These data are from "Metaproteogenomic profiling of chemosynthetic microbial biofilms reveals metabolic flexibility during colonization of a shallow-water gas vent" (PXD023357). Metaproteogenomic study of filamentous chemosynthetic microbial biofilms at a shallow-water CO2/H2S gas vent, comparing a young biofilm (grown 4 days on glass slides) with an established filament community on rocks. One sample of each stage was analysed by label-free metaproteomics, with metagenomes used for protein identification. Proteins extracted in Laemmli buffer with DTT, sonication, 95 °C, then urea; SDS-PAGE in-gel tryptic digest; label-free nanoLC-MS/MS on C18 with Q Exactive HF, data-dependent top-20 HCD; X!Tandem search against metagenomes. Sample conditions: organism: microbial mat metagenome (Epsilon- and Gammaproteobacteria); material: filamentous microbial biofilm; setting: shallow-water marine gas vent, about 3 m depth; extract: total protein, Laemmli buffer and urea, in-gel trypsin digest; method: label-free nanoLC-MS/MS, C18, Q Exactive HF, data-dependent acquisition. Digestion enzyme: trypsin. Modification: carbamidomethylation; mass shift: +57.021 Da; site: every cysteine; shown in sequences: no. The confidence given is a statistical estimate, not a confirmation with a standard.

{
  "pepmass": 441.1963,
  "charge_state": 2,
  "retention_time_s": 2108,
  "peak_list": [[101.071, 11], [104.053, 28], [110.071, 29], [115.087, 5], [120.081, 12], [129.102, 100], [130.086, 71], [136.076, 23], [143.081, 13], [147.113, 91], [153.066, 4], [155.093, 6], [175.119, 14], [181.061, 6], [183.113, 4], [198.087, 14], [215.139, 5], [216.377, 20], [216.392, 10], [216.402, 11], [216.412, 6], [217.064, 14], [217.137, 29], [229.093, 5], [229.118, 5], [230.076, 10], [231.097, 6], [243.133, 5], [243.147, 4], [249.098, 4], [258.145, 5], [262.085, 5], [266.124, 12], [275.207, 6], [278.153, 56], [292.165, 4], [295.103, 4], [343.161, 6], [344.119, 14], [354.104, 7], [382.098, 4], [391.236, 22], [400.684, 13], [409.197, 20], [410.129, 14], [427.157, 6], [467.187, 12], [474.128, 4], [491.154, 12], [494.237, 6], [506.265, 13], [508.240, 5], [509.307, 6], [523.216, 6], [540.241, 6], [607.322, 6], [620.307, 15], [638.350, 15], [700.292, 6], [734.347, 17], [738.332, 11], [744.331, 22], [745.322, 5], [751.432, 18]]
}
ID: M[Oxidation]NNDLMK
Confidence: 0.99
Also possible: none
Modifications: oxidation on M1
Chemical formula: C34H60N10O13S2
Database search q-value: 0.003
Ions assigned:
imm(M)	104.053
y1-H2O	129.102
y1-NH3	130.086
y1	147.113
b2-CH4SO	198.087
b2	262.085
y2	278.153
internal NDL	343.161
internal NND	344.119
y3	391.236
precursor-CH4SO++	409.197
b4-CH4SO	427.157
b4-NH3	474.128
b4	491.154
y4	506.265
b5-CH4SO	540.241
y5	620.307
y6	734.347